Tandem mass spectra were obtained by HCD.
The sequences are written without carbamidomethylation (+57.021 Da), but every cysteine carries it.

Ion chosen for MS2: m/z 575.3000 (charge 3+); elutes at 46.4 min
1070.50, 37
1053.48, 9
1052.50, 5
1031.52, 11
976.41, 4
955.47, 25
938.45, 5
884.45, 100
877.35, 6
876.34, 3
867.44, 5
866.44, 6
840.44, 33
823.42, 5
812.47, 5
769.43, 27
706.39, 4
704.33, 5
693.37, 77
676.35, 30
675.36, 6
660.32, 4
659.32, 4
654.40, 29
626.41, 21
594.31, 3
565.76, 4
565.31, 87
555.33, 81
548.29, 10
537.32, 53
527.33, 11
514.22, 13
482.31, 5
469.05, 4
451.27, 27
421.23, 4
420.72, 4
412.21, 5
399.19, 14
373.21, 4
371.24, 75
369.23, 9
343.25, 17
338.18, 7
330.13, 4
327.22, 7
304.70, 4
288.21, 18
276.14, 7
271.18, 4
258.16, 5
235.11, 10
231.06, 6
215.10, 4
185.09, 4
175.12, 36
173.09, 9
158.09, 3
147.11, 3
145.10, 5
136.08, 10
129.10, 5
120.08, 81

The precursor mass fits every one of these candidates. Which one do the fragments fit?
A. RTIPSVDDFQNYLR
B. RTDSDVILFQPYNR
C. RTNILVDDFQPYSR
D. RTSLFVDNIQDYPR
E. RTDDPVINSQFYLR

The peptide is RTIPSVDDFQNYLR (A). In terms of matched b and y ions, the counts are 16 for A, 3 for B, 4 for C, 2 for D and 5 for E.

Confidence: 99%
Identified fragments: 120.08 (immonium F), 136.08 (immonium Y), 158.09 (y1-NH3), 175.12 (y1), 185.09 (int. PS), 215.10 (int. VD), 231.06 (int. DD), 258.16 (b2), 271.18 (y2-NH3), 276.14 (int. FQ), 288.21 (y2), 330.13 (int. VDD), 343.25 (a3), 371.24 (b3), 399.19 (int. PSVD), 412.21 (y6-NH3^2), 420.72 (y6^2), 421.23 (y6^2 13C), 451.27 (y3), 514.22 (int. PSVDD), 527.33 (a5), 537.32 (b5-H2O), 548.29 (y4-NH3), 555.33 (b5), 565.31 (y4), 626.41 (a6), 654.40 (b6), 676.35 (y5-NH3), 693.37 (y5), 769.43 (b7), 823.42 (y6-NH3), 840.44 (y6), 866.44 (b8-H2O), 884.45 (b8), 938.45 (y7-NH3), 955.47 (y7), 1031.52 (b9), 1052.50 (y8-H2O), 1053.48 (y8-NH3), 1070.50 (y8)